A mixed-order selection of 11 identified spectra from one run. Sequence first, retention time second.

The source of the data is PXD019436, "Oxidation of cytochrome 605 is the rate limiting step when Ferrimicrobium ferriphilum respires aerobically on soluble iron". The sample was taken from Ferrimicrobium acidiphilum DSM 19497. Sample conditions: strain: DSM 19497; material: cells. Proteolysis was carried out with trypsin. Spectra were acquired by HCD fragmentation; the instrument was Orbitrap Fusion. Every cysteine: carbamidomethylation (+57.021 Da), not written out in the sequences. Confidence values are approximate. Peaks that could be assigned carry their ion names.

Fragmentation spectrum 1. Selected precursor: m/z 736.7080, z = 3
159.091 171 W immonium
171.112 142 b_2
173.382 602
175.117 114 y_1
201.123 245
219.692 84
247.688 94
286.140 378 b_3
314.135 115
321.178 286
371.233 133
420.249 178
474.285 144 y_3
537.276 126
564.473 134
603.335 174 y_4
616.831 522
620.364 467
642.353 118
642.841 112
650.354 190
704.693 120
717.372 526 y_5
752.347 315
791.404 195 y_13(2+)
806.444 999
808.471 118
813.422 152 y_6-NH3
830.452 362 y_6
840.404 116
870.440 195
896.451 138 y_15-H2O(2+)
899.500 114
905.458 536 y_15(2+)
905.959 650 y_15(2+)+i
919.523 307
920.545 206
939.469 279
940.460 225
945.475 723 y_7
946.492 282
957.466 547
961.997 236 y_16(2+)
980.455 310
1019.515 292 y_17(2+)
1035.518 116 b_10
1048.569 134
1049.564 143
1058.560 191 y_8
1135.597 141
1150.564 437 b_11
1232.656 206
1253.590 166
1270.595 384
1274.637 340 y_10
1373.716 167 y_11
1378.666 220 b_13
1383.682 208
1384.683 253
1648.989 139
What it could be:
1) GIDIPMHAVTDIDLNELWR, 99%
Retention time: 48.1 min

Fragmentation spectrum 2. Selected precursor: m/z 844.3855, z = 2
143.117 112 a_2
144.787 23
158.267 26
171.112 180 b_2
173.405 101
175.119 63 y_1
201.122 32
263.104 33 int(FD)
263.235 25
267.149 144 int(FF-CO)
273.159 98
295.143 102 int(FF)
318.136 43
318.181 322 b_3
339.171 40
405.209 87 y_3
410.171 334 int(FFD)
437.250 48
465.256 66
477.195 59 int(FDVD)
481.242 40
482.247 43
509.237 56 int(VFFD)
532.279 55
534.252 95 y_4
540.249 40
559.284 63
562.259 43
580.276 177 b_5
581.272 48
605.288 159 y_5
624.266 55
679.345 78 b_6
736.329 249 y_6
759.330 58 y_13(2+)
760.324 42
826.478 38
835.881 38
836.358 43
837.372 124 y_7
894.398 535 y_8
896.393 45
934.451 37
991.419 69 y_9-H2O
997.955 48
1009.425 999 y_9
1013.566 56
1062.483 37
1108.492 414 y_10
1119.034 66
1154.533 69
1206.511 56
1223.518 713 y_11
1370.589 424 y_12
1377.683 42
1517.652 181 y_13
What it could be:
1) AVFFDVDGTMAETER, 99%
Retention time: 36.3 min

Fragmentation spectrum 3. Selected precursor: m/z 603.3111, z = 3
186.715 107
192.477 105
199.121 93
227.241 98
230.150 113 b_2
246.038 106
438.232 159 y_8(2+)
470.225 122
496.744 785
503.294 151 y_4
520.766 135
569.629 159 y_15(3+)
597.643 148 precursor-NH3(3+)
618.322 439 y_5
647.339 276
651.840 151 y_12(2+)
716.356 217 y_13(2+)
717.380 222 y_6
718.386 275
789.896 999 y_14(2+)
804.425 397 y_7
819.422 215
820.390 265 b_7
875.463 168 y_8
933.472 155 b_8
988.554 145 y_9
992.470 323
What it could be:
1) TKFEQGELASVDAERK, 99%
Retention time: 23.9 min

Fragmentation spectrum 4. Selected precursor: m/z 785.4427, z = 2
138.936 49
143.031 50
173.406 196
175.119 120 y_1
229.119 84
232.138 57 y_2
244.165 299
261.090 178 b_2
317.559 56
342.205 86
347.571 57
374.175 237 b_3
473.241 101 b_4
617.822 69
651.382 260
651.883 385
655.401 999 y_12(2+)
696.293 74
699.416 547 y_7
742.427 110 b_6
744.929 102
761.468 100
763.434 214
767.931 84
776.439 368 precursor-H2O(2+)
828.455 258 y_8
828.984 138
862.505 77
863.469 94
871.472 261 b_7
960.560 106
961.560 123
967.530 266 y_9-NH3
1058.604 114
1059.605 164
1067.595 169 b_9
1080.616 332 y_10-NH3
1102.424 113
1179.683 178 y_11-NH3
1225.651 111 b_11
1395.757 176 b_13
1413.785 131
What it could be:
1) MELVLREPVTGLGR, 99%
Retention time: 31.6 min

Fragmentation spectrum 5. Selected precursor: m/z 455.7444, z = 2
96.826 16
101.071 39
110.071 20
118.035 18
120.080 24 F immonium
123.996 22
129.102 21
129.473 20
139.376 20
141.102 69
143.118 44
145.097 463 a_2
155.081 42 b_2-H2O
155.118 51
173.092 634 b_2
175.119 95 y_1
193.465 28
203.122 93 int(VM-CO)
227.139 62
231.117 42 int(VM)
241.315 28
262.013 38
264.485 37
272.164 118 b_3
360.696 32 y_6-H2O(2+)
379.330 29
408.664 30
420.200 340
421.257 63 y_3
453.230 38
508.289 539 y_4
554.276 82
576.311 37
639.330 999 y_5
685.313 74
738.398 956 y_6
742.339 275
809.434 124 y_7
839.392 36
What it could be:
1) TAVMSFVR, 99%
Looks chimeric with: APGMTMFR/2 at m/z 455.72, with y_3 453.230, y_4 554.276, y_5 685.313, y_6 742.339, y_7 839.392
Retention time: 27.9 min

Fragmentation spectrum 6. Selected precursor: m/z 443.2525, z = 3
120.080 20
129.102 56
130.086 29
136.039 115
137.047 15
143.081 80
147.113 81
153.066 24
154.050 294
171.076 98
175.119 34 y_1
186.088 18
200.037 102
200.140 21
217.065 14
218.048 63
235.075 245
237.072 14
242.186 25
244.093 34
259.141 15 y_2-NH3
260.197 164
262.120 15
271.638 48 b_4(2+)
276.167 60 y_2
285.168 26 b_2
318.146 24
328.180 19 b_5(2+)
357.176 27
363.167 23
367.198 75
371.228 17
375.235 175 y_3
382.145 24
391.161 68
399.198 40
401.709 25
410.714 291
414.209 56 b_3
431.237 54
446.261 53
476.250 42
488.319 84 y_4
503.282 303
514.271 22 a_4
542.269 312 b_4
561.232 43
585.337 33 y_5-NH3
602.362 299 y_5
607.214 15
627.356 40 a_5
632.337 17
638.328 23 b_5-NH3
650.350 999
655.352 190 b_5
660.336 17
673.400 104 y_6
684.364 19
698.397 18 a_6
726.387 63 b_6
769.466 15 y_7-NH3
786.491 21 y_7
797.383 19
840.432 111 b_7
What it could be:
1) RQEQLANIVTR, 99%
Looks chimeric with: SM[+15.9949]FGGELK/2 at m/z 442.71, with y_1 147.113, b_2 235.075, y_2 260.197, b_3 382.145, y_4 446.261, y_5 503.282, y_6 650.350, y_7 797.383
Retention time: 23.1 min

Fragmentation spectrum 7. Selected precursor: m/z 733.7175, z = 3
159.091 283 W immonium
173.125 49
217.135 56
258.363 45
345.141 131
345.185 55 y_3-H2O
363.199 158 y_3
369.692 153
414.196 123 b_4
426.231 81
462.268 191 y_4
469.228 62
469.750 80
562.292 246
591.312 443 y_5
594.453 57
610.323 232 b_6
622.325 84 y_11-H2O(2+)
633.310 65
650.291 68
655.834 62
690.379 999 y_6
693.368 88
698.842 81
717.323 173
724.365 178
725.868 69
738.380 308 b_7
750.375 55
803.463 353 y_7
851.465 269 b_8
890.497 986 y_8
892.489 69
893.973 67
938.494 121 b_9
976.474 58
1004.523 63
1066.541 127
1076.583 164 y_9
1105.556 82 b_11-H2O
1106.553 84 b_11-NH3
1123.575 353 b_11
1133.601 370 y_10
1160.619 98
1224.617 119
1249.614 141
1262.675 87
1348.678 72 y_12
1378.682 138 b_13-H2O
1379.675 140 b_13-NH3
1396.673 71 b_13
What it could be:
1) TPSQPVQISQGWSIVEVTSR, 90%
2) PTSQPVQISQGWSIVEVTSR, 5%
Retention time: 53.3 min

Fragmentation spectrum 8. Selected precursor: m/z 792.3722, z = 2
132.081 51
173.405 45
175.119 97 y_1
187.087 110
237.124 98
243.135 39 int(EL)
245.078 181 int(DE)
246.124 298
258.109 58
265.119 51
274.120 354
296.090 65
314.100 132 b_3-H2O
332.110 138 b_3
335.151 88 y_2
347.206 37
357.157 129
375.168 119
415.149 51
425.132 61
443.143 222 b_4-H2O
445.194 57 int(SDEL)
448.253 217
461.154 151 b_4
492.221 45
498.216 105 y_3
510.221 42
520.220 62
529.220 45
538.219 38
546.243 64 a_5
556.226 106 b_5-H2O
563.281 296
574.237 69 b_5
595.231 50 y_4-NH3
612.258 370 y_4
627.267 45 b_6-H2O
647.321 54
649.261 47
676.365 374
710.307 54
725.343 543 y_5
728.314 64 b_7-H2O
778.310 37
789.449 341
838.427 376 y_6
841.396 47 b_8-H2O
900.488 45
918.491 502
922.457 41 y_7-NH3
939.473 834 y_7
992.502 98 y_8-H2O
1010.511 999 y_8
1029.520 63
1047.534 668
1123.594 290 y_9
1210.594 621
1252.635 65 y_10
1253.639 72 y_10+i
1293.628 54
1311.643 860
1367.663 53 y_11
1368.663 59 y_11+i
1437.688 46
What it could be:
1) ESDELATLLNYCR, 99%
Looks chimeric with: SWTYEELLDTTAR/2 at m/z 792.88, with b_2 274.120, y_3 347.206, b_3 375.168, y_4 448.253, y_5 563.281, y_6 676.365, y_7 789.449, y_8 918.491, y_9 1047.534, y_10 1210.594, y_11 1311.643
Retention time: 37.9 min

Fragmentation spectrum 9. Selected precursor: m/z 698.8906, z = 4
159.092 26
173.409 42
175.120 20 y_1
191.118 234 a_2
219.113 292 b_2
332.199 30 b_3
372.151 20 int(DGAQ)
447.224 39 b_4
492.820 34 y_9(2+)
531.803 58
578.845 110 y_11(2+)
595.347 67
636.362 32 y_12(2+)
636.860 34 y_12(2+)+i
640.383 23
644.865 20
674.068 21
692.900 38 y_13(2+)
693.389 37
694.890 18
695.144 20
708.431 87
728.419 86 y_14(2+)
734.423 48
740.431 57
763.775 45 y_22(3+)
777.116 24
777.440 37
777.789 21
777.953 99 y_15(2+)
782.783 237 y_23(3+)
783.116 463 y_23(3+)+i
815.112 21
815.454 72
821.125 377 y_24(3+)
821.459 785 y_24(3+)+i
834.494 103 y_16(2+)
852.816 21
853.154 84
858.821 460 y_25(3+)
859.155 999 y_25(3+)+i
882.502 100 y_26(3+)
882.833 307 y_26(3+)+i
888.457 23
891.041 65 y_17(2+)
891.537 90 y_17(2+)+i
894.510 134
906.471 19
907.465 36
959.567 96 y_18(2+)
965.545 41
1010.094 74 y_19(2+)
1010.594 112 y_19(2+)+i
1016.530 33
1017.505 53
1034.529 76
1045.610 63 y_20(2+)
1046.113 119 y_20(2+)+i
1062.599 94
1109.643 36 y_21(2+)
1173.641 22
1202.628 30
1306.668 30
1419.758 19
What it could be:
1) FALDGAQATHLLVALDGDRGTVLALVR, 99%
Looks chimeric with: QALQHLVDQPAWITSFLK/3 at m/z 699.05, with y_5 595.347, y_6 708.431, y_7 894.510, y_8 965.545, y_9 1062.599
Retention time: 45.3 min

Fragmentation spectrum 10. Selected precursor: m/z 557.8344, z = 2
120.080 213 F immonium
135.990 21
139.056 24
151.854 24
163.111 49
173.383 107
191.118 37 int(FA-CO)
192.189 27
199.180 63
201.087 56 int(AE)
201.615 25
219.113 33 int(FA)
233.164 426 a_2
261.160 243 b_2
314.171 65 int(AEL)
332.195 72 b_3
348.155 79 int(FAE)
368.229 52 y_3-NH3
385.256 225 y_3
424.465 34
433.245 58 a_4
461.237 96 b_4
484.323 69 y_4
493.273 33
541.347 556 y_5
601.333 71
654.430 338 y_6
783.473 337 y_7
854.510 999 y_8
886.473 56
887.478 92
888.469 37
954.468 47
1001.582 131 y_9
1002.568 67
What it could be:
1) LFAELGVPIR, 99%
Retention time: 39.2 min

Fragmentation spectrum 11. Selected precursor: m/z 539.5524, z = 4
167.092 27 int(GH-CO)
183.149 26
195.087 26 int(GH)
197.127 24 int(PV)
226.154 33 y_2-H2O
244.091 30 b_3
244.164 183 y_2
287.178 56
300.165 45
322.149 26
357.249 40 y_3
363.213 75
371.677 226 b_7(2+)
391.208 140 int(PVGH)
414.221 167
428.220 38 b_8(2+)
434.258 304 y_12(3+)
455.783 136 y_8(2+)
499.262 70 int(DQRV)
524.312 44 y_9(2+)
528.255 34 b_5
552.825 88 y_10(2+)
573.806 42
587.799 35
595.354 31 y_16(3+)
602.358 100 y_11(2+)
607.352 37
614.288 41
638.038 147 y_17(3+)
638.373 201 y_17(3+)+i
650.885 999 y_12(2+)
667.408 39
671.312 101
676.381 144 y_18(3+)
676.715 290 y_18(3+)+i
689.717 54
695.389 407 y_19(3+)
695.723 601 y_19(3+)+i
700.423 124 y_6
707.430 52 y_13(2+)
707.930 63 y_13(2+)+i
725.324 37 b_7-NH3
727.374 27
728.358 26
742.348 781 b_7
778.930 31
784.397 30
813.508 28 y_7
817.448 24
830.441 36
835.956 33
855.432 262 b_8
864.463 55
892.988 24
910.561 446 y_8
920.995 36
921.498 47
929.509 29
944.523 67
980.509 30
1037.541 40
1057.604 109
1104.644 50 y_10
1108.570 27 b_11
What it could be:
1) AGDQRVDIPVGHPITIELPK, 99%
Retention time: 31.9 min